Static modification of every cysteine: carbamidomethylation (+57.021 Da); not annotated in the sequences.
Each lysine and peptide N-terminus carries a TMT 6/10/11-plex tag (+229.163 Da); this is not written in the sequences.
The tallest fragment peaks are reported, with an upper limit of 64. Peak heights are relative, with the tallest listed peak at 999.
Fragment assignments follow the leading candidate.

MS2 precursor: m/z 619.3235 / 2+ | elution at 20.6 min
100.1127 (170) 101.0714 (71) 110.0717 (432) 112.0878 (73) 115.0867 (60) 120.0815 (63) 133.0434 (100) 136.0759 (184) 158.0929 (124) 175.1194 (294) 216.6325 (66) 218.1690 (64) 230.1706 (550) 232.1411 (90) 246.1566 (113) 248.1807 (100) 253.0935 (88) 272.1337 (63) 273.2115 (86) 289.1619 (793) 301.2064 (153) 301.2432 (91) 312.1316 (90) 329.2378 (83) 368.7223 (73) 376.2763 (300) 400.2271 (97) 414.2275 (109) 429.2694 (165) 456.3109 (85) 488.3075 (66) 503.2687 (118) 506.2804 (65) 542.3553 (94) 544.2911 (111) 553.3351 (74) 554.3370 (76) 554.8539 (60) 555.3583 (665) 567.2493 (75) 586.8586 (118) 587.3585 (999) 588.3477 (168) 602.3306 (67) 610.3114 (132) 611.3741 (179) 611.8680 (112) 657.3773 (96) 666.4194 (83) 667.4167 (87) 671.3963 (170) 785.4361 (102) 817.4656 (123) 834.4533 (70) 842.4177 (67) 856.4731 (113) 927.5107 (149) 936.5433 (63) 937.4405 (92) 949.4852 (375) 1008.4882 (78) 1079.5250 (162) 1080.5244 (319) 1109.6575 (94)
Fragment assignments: {"175.1194": "y1", "232.1411": "y2", "289.1619": "y3", "567.2493": "y5", "937.4405": "y8", "301.2064": "b1", "429.2694": "b2", "542.3553": "b3", "671.3963": "b4", "834.4533": "b5", "949.4852": "b6", "158.0929": "y1-NH3", "272.1337": "y3-NH3", "273.2115": "a1", "610.3114": "precursor-H2O++", "101.0714": "imm Q", "112.0878": "imm R-NH3", "136.0759": "imm Y", "230.1706": "cleaved tag"}
Peptide: AQLEYDGGR - firm, 99%
Modifications: only the fixed ones
Organism: Rattus norvegicus
Observed mass: 1236.632 Da

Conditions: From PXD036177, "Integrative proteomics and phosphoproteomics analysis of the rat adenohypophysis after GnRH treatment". The specimen is from Rattus norvegicus. Sample conditions: material: adenohypophysis; multiplexed conditions: negative control and GnRH (gonadorelin) treated. Peptides were generated by digestion with trypsin. Precursors were fragmented using HCD; instrument: Q Exactive HF.